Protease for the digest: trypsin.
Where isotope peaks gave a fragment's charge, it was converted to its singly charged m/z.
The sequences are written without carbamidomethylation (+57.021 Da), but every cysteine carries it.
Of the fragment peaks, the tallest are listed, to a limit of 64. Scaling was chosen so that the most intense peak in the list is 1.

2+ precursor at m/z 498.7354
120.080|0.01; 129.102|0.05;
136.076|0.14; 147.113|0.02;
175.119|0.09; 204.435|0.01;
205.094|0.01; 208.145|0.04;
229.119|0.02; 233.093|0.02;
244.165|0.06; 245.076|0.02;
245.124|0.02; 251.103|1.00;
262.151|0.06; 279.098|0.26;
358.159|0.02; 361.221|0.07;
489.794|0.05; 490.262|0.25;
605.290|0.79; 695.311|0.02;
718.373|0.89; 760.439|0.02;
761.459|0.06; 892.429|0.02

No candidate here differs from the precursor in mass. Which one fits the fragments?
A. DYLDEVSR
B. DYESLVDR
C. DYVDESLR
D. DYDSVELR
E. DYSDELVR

The peptide is DYLDEVSR (A). Counting the matched b and y ions gives 7 for A, 3 for B, 3 for C, 3 for D and 3 for E.

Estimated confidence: very strong
Fragment annotation:
m/z 175.119: y1
m/z 262.151: y2
m/z 361.221: y3
m/z 490.262: y4
m/z 605.290: y5
m/z 718.373: y6
m/z 279.098: b2
m/z 245.124: y2-NH3
m/z 251.103: a2
m/z 229.119: int LD
m/z 245.076: int DE
m/z 358.159: int LDE
m/z 136.076: imm. Y